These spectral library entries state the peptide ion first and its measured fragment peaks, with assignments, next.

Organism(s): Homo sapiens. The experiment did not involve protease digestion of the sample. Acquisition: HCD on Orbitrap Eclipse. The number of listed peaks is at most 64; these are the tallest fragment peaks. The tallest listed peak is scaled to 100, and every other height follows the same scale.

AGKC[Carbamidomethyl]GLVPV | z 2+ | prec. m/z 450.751
215.138|100.00% "y2"
686.362|30.64% "b7"
331.143|15.21% "internal C[Carbamidomethyl]GL"
587.299|10.14% "b6"
658.369|6.82% "a7"
430.212|5.65% "internal C[Carbamidomethyl]GLV"
558.304|4.94%
218.059|3.99% "internal C[Carbamidomethyl]G"
129.101|3.94%
669.343|3.81% "b7-NH3"
329.689|3.55%
280.155|3.35%
615.327|3.26%
378.215|3.03% "y7-NH3++"
668.352|2.71% "b7-H2O"
169.133|2.65%
356.229|2.57%
402.207|2.46%
516.259|2.22%
417.194|2.18% "b4"
303.149|2.15%
186.123|1.82% "internal GK"
641.342|1.80%
257.161|1.80% "b3"
314.206|1.66% "y3"
684.348|1.65%
474.215|1.62% "b5"
459.229|1.58%
307.178|1.58%
526.332|1.57%
328.681|1.54%
530.300|1.51%
570.279|1.50% "b6-NH3"
183.148|1.46%
643.325|1.33%
308.172|1.28%
670.337|1.26%
424.292|1.11%
569.286|1.07% "b6-H2O"
Probability: 0.99

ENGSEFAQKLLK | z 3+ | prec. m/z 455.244
229.154|100.00%
560.824|57.23% "y10++"
325.115|53.27%
479.791|52.20% "y8-H2O++"
424.274|42.46% "y7++"
700.473|36.94% "y6"
120.079|36.65% "F immonium"
226.081|36.35% "b2-H2O"
129.101|34.47%
147.111|33.84% "y1"
335.099|30.05%
488.796|27.88% "y8++"
214.081|24.52%
181.059|22.30%
847.543|20.91% "y7"
701.468|20.42%
130.085|20.41% "y1-NH3"
307.104|20.39%
350.740|20.01% "y6++"
260.197|19.96% "y2"
353.111|18.38%
501.377|17.92% "y4"
209.055|16.31%
373.283|16.05% "y3"
629.437|15.82% "y5"
200.138|14.76%
532.314|13.87% "y9++"
199.070|13.43%
464.143|12.90%
240.135|11.40%
609.334|10.64% "y11-NH3++"
249.124|10.06%
400.555|9.41%
441.282|9.31% "internal AQKL"
437.564|9.25%
976.572|8.72% "y8"
588.348|8.62%
256.092|8.53% "internal GSE-H2O"
231.112|8.51%
551.814|8.15% "y10-H2O++"
239.151|7.96%
612.414|7.90% "y5-NH3"
200.102|7.75% "internal AQ"
347.174|7.64% "internal FAQ"
431.890|7.62%
127.048|7.55%
618.347|7.50% "y11++ iso1"
400.884|7.41%
443.571|7.24%
554.357|6.96%
699.382|6.92%
600.327|6.85%
617.850|6.78% "y11++"
552.325|6.73%
198.087|6.71%
812.450|6.29%
600.820|6.28%
191.117|6.24%
306.708|6.24% "y5-NH3++"
196.070|6.23%
431.566|6.23%
861.453|5.97%
394.544|5.87%
274.102|5.40% "internal GSE"
Probability: 0.99

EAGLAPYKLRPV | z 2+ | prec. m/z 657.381
872.534|100.00% "y7"
943.570|31.91% "y8"
258.108|17.94% "b3"
648.376|17.07% "p-H2O++"
436.771|13.60% "y7++"
325.186|12.93%
183.075|12.74% "b2-H2O"
343.199|11.96% "a4"
472.290|11.11% "y8++"
775.478|10.63% "y6"
612.420|9.04% "y5"
353.181|8.60% "b4-H2O"
212.102|8.58%
557.342|8.51% "y10++"
484.320|7.75% "y4"
1113.675|6.84% "y10"
883.951|6.75%
173.091|6.71% "a2"
371.198|6.40% "b4"
414.235|6.32% "a5"
242.149|5.59% "internal AGL"
442.231|5.00% "b5"
215.138|4.96% "y2"
233.127|4.87% "internal PY-CO"
143.117|4.84% "internal GL-CO"
201.086|4.66% "b2"
389.220|4.49% "internal PYK"
129.101|4.43%
613.415|4.40%
773.458|4.16%
173.127|3.81%
171.111|3.68% "internal GL"
592.862|3.68% "y11++"
875.467|3.59%
641.373|3.52%
844.489|3.43%
855.509|3.34% "y7-NH3"
794.435|3.33%
261.122|3.22% "internal PY"
659.404|3.17%
326.184|3.13%
875.944|2.96%
240.097|2.95% "b3-H2O"
879.507|2.89%
397.209|2.78%
155.081|2.67%
843.994|2.62%
1056.646|2.55% "y9"
502.295|2.53%
794.092|2.47%
126.054|2.42%
424.220|2.40% "b5-H2O"
313.187|2.38% "internal AGLA"
251.149|2.35%
329.147|2.23%
284.124|2.19%
550.316|2.19% "b10++"
793.752|2.10%
144.064|2.10%
729.440|1.96%
272.123|1.89%
223.155|1.89%
292.163|1.83% "internal YK"
181.564|1.79%
Probability: 0.99